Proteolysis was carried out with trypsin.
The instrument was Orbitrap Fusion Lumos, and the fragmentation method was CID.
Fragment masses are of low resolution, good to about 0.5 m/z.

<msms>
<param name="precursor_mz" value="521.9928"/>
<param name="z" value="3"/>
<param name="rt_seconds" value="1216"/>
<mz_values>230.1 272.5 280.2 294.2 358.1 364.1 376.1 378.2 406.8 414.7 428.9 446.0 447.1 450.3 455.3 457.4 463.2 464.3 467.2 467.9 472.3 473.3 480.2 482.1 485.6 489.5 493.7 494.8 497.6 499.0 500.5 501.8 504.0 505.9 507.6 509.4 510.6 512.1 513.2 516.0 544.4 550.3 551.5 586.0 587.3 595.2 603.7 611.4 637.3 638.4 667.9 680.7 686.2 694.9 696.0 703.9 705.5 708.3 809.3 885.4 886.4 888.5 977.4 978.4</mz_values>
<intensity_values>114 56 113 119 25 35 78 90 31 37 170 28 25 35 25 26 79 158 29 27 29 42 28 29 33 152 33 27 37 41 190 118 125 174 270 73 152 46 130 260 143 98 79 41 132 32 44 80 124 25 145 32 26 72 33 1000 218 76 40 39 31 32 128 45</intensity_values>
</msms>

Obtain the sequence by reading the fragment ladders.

The precursor at m/z 521.9928 with charge 3+ has a neutral mass of 1562.957 Da.

y series, read from the C-terminus, beginning at water plus a proton (19.018):
y1 376.1: +357.1 = K(+229.16)
y2 463.2: +87.1 = S
y3 550.3: +87.1 = S
y4 637.3: +87.0 = S
y5 708.3: +71.0 = A
y6 809.3: +101.0 = T
y8 977.4: +168.1 = possibly A + P
From the last y ion up to MH+: 586.6 = K(+229.16) with the terminal +229.16

Result: (+229.16)-K(+229.16)<gap 168.1>TASSSK(+229.16), incomplete where a mass is shown.

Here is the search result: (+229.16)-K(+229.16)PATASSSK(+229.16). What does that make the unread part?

- PA: calculated 168.090, observed 168.1
Whole peptide: calculated 1562.960 Da, measured 1562.957.

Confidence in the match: 0.99
Identified fragments: 507.6 [b6++], 516.0 [parent-H2O+++], 428.9 [b4++], 464.3 [b5++], 489.5 [y8++], 587.3 [b1], 977.4 [y8], 637.3 [y4], 294.2 [b1++], 550.3 [y3], 378.2 [b3++], 463.2 [y2], 376.1 [y1], 708.3 [y5], 978.4 [y8 M+1], 809.3 [y6], 638.4 [y4 M+1]